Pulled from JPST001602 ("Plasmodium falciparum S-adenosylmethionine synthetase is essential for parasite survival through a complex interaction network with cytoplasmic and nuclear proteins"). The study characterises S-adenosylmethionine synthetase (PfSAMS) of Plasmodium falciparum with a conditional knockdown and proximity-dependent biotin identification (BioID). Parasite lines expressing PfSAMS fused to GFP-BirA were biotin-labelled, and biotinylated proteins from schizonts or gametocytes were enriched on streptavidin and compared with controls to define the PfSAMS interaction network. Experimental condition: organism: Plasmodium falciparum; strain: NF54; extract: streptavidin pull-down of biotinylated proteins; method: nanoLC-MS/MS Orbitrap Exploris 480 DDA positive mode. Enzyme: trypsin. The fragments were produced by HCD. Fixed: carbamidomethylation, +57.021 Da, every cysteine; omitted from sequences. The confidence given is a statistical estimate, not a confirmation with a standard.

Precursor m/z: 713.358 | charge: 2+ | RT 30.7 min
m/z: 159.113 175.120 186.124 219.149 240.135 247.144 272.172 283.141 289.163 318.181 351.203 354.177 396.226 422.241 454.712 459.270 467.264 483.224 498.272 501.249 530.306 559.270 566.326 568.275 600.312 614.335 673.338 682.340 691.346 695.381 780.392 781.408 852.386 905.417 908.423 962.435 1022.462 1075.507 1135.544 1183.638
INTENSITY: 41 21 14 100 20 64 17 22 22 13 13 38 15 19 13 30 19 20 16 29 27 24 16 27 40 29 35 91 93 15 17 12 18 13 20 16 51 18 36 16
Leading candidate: no reliable match